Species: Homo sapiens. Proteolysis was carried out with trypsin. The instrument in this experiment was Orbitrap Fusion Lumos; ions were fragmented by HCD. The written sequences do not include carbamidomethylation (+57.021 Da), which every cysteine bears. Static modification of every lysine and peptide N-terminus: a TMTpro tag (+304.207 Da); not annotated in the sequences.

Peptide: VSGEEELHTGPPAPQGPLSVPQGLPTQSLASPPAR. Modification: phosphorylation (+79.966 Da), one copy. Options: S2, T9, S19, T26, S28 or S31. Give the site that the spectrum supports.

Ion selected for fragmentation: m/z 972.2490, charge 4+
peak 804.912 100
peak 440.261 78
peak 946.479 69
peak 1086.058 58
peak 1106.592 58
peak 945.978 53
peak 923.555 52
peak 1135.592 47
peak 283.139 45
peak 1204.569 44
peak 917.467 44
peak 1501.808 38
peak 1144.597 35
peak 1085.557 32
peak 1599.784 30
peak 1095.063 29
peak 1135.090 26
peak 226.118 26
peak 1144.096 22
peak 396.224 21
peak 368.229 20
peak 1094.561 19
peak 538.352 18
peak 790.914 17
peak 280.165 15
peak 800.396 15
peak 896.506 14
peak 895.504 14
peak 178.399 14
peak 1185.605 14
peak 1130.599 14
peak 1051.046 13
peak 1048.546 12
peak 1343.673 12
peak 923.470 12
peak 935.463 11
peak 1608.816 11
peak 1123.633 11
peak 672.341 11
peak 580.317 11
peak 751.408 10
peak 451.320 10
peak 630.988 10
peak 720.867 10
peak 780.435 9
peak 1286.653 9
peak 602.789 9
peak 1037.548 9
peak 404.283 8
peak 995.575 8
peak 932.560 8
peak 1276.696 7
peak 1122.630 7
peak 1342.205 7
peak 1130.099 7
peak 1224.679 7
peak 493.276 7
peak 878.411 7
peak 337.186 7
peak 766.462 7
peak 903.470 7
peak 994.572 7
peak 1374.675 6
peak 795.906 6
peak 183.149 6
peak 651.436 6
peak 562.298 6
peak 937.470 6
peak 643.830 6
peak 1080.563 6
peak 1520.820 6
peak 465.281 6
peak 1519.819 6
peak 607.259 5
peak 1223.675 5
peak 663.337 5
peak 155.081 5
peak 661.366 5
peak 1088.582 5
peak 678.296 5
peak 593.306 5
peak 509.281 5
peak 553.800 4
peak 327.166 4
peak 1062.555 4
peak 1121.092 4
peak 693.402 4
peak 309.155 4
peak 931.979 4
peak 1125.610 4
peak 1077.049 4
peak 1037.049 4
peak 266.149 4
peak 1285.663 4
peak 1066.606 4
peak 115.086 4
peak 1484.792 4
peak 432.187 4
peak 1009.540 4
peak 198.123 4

So it is S31: VSGEEELHTGPPAPQGPLSVPQGLPTQSLAS[Phospho]PPAR. Ion(s) y5 at 607.259 and y6 at 678.296: match for S31, no match for S28. Supporting ion data: y5 at 607.259, y6 at 678.296 and y8 at 878.411. Fit: S31, not T26. b20^2 at 1144.096, y11 at 1204.569 and y15 at 1599.784 will fit S31 but will not fit S19.

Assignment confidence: near certain, 99%
Fragment assignments: y4 (440.261) | y5 (607.259) | y6 (678.296) | y8 (878.411) | y11 (1204.569) | y11^2 (602.789) | y13 (1374.675) | y15 (1599.784) | y15^2 (800.396) | b1 (404.283) | b6 (935.463) | b7 (1048.546) | b8 (1185.605) | b8^2 (593.306) | b9 (1286.653) | b9^2 (643.830) | b10 (1343.673) | b10^2 (672.341) | b11^2 (720.867) | b13 (1608.816) | b13^2 (804.912) | b15^2 (917.467) | b16^2 (945.978) | b18^2 (1051.046) | b19^2 (1094.561) | b20^2 (1144.096) | y5-98 (509.281) | y6-98 (580.317) | y7-98 (693.402) | y8-98 (780.435) | y10-98 (1009.540) | y11-98 (1106.592) | y11-98^2 (553.800) | y13-98 (1276.696) | y15-98 (1501.808) | y15-98^2 (751.408) | b10-18^2 (663.337) | b13-18^2 (795.906) | b16-17^2 (937.470) | b19-18^2 (1085.557) | b19-17^2 (1086.058) | b20-18^2 (1135.090) | b20-17^2 (1135.592) | int GP (155.081) | int PQ-28 (198.123) | int PQ (226.118) | int PPA (266.149) | int PQG (283.139) | int PTQ-18 (309.155) | int PTQ (327.166) | int QGPL (396.224) | int PQGPL (493.276) | b16^2 iso1 (946.479) | b19^2 iso1 (1095.063) | b20^2 iso1 (1144.597)